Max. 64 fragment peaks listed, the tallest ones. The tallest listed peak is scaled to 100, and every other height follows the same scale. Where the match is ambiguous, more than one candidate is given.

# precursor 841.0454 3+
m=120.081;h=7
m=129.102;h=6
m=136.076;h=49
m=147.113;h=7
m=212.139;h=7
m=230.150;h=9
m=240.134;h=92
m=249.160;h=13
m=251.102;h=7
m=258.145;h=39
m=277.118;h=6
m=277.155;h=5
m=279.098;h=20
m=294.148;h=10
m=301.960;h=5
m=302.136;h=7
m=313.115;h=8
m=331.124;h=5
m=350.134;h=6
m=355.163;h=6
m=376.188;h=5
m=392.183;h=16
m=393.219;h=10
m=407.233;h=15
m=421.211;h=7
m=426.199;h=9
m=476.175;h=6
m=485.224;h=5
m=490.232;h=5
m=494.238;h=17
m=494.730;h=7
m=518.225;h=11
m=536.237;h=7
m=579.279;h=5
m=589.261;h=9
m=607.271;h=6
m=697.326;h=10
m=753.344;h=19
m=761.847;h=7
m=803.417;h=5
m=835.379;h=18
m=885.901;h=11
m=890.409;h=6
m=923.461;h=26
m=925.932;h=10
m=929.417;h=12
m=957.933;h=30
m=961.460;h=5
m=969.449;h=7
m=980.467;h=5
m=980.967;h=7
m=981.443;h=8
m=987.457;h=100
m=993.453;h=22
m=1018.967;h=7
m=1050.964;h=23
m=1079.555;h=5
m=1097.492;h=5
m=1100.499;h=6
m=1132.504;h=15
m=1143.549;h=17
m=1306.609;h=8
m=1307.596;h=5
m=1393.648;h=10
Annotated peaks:
147.113	y1 +K
294.148	y2 +M(+15.99)
407.233	y3 +L
753.344	y7
890.409	y8 +H
987.457	y9 +P
494.238	y9++
1143.549	y11 +GV
1306.609	y12 +Y
1393.648	y13 +S
697.326	y13++
761.847	y14++ +E
835.379	y15++ +F
885.901	y16++ +T
929.417	y17++ +S
957.933	y18++ +G
993.453	y19++ +A
1050.964	y20++ +D
1132.504	y21++ +Y
258.145	b3 +GSI
421.211	b4 +Y
536.237	b5 +D
607.271	b6 +A
129.102	y1-H2O
277.118	y2-NH3
923.461	y9-CH4SO
969.449	y9-H2O
485.224	y9-H2O++
1079.555	y11-CH4SO
925.932	y18-CH4SO++
1018.967	y20-CH4SO++
1100.499	y21-CH4SO++
240.134	b3-H2O
518.225	b5-H2O
589.261	b6-H2O
981.443	b10-H2O
230.150	a3
579.279	a6
249.160	IY-CO internal
251.102	SY internal
277.155	IY internal
279.098	YD internal
331.124	DAGS internal
350.134	YDA internal
392.183	IYD internal
120.081	immonium F
136.076	immonium Y
Possible identities:
#1 GSIYDAGSTFESYGVPHGSSDLM(+15.99)K: 99%
Protein match: Tyrosine-protein phosphatase RLPH2 (RLPH2, Q9SR62) | Location: 151-174 | Taxon: Arabidopsis thaliana | Measured neutral mass: 2520.114 Da | Order taken from the database: G1-I3, G14-V15, G18-D21

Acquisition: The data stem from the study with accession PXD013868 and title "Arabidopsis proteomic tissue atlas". Organism of origin: Arabidopsis thaliana. Sample conditions: strain: Columbia-0; genotype: wild type. The digesting enzyme was trypsin. Instrument: Q Exactive HF; fragmentation: HCD.